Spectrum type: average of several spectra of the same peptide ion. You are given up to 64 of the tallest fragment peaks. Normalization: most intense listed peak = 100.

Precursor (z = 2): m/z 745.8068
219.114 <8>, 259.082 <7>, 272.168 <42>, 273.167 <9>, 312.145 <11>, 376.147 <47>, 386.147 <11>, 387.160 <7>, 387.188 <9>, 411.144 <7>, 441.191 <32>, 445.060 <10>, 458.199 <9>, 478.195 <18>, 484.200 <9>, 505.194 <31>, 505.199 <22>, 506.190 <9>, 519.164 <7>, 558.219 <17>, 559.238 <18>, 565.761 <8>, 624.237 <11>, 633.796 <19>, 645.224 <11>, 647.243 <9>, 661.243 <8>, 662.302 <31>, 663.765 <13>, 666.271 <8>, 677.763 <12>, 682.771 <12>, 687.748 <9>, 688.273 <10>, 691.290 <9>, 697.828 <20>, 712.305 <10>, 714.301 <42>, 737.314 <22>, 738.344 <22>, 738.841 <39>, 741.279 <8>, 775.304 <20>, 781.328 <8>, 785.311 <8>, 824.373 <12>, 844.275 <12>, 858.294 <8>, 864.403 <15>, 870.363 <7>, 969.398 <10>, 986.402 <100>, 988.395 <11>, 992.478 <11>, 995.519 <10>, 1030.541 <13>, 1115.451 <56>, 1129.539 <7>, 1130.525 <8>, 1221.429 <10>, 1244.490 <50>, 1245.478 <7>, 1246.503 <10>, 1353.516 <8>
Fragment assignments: {"272.17": "y2 +PR", "387.19": "y3 +D", "559.24": "y5 +GD", "688.27": "y6 +E", "775.30": "y7 +S", "986.40": "y9 +PN", "1115.45": "y10 +E", "558.22": "y10^2+", "1244.49": "y11 +E", "376.15": "b3 +M[Oxidation]VE", "505.20": "b4 +E", "484.20": "y4-18", "969.40": "y9-17", "663.77": "y12-17^2+", "312.15": "b3-64", "441.19": "b4-64", "785.31": "b7-18", "219.11": "a2", "737.31": "p-17^2+", "273.17": "y2 iso1", "1245.48": "y11 iso1"}
Candidate sequences: {"M[Oxidation]VEEPNSEGDDPR": "99%"}
PTMs: oxidation on M1
Elemental formula: C58H91N17O27S
Cleavages seen: 8 of 12
Order not fixed by the main ion series: M1-V2, P5-N6, G9-D10, P12-R13

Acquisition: The analysed material came from Zea mays. The technique used to fragment the peptides was CID.